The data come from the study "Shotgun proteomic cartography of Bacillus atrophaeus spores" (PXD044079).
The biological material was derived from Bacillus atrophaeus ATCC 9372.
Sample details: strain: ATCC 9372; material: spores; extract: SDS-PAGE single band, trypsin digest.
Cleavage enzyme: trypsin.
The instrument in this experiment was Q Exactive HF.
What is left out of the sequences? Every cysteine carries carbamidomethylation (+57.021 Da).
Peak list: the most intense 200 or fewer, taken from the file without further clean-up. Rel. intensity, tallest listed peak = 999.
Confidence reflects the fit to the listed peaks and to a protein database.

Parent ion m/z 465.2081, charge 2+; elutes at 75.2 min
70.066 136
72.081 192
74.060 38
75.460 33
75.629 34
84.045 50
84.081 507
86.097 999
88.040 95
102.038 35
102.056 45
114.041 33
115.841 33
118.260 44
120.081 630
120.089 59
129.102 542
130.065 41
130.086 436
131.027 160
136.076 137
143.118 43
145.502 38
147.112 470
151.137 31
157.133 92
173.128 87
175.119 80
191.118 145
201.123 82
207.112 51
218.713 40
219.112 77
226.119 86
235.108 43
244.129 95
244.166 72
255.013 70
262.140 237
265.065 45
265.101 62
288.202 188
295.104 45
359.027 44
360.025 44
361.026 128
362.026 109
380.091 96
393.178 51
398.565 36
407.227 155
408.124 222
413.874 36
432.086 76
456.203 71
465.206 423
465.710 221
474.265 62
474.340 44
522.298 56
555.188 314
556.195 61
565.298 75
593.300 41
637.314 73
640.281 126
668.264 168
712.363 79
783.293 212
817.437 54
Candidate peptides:
#1 M[Oxidation]MEFLDK (medium)
#2 MM[Oxidation]EFLDK (very low)
Organism: Bacillus atrophaeus | Precursor neutral mass: 928.402 Da
Interpreted peaks for the leading candidate:
ion	m/z
imm(E-H2O)	84.045
imm(K-NH3)	84.081
imm(L/I)	86.097
imm(D)	88.040
imm(E)	102.056
imm(F)	120.081
y(1)-H2O+	129.102
y(1)-NH3+	130.086
y(1)+	147.112
y(2)-H2O+	244.129
y(2)+	262.140
b(3)+	408.124
prec-H2O++	456.203
prec++	465.206
prec++ 13C	465.710
y(4)+	522.298
b(4)+	555.188
b(4)+ 13C	556.195
a(5)+	640.281
b(5)+	668.264
b(6)+	783.293